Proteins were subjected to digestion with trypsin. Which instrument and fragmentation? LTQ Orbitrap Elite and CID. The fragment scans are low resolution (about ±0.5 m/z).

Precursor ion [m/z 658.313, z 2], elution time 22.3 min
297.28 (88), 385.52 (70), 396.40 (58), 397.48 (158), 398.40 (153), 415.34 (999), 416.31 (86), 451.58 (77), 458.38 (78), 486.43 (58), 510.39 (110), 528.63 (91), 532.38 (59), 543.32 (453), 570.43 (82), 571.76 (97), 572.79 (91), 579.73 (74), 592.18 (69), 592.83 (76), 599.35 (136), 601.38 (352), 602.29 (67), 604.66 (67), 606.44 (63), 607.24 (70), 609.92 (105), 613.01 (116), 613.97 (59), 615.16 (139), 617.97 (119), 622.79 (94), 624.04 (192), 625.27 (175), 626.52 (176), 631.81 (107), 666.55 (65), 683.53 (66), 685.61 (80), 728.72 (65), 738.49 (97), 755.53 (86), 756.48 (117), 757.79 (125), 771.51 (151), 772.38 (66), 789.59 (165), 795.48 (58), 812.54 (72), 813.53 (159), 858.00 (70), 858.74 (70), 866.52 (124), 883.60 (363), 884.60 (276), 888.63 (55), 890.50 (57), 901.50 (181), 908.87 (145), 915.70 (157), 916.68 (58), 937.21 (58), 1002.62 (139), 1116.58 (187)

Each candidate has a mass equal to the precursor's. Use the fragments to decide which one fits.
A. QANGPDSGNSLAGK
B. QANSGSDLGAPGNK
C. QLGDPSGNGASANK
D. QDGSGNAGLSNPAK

Final answer: B, QANSGSDLGAPGNK.

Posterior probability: 0.99
Ion assignments: y4 = 415.34; y6 = 543.32; b10-H2O = 883.60; y12 = 1116.58; b10 = 901.50; b9-NH3 = 813.53; y8 = 771.51; y11 = 1002.62; b8-NH3 = 756.48; b3-NH3 = 297.28; y4+i = 416.31; b9-H2O = 812.54; y8+i = 772.38; y5 = 486.43